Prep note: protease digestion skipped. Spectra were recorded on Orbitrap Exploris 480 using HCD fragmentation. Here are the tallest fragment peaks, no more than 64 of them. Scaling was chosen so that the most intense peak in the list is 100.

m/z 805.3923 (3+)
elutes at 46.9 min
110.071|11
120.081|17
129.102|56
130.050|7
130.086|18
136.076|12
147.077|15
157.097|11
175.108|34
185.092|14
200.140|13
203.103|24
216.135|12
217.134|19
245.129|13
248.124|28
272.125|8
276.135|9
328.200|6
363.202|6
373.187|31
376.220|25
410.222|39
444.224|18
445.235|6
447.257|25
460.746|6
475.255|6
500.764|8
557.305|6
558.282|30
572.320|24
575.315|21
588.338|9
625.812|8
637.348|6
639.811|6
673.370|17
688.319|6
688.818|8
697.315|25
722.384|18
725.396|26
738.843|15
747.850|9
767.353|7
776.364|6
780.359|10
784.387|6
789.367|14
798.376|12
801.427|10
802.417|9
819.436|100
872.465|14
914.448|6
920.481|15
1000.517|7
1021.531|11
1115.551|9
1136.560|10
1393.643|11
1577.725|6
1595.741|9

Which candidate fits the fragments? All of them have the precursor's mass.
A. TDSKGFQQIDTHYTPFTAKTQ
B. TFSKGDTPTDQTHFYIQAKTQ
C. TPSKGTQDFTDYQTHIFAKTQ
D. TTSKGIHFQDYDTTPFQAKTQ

Final answer: D, TTSKGIHFQDYDTTPFQAKTQ. Matched b and y ions per candidate: 4 for A, 5 for B, 4 for C and 27 for D.

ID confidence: secure
Assigned peaks: 147.08 y1 | 248.12 y2 | 376.22 y3 | 447.26 y4 | 575.32 y5 | 722.38 y6 | 819.44 y7 | 410.22 y7^2 | 920.48 y8 | 460.75 y8^2 | 1021.53 y9 | 1136.56 y10 | 203.10 b2 | 475.26 b5 | 588.34 b6 | 725.40 b7 | 363.20 b7^2 | 872.47 b8 | 1000.52 b9 | 500.76 b9^2 | 1115.55 b10 | 558.28 b10^2 | 639.81 b11^2 | 1393.64 b12 | 747.85 b13^2 | 1595.74 b14 | 798.38 b14^2 | 130.05 y1-NH3 | 557.31 y5-H2O | 801.43 y7-H2O | 802.42 y7-NH3 | 185.09 b2-H2O | 272.13 b3-H2O | 688.32 b12-H2O^2 | 738.84 b13-H2O^2 | 1577.73 b14-H2O | 789.37 b14-H2O^2 | 175.11 a2 | 200.14 internal-AK | 216.14 internal-SK | 217.13 internal-PF-CO | 245.13 internal-PF | 276.14 internal-FQ | 328.20 internal-QAK | 373.19 internal-PFQ | 444.22 internal-PFQA | 572.32 internal-PFQAK | 673.37 internal-PFQAKT | 110.07 Imm-H | 120.08 Imm-F | 136.08 Imm-Y | 688.82 b12-H2O^2 13C